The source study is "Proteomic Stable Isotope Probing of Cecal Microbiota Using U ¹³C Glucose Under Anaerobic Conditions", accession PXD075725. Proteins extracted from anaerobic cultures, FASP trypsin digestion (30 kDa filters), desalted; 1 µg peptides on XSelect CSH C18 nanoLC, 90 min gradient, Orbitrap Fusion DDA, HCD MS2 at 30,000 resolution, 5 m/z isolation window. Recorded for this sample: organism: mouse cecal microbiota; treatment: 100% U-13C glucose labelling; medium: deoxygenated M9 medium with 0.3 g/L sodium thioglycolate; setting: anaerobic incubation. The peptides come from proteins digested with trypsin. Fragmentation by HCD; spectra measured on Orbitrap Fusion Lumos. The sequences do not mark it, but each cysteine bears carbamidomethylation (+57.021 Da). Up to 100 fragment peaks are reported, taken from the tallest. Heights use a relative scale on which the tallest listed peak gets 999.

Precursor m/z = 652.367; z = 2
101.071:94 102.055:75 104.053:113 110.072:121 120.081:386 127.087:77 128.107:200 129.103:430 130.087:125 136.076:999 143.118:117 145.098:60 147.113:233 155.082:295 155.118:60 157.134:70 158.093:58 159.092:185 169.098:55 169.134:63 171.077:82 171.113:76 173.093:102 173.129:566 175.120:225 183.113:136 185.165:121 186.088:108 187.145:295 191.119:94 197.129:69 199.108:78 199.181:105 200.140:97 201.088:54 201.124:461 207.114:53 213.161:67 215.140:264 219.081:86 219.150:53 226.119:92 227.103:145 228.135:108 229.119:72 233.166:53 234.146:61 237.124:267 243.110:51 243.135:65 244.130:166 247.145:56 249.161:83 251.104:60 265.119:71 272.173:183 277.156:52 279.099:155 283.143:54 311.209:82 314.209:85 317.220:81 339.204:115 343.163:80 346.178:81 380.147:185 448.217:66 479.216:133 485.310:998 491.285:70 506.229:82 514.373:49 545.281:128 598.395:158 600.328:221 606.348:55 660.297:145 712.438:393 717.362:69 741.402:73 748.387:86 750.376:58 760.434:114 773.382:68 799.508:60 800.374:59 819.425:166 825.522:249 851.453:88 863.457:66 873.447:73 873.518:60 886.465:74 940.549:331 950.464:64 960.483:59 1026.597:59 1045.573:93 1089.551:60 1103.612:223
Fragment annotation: 147.113 y1 +K; 317.220 y3 +GI; 485.310 y5 +PA; 598.395 y6 +I; 712.438 y7 +N; 825.522 y8 +I; 940.549 y9 +D; 1103.612 y10 +Y; 201.124 b2 +VT; 479.216 b4 +YD; 819.425 b7 +INI; 129.103 y1-H2O; 130.087 y1-NH3; 183.113 b2-H2O; 346.178 b3-H2O; 173.129 a2; 226.119 internal-PAG; 339.204 internal-IPAG; 343.163 internal-DIN; 380.147 internal-TYD; 506.229 internal-YDIN; 136.076 imm(Y)
Possible peptides:
1. VTYDINIPAGIK (very strong, 99%)
Monoisotopic mass: 1302.7184 Da; Intensity explained: 44%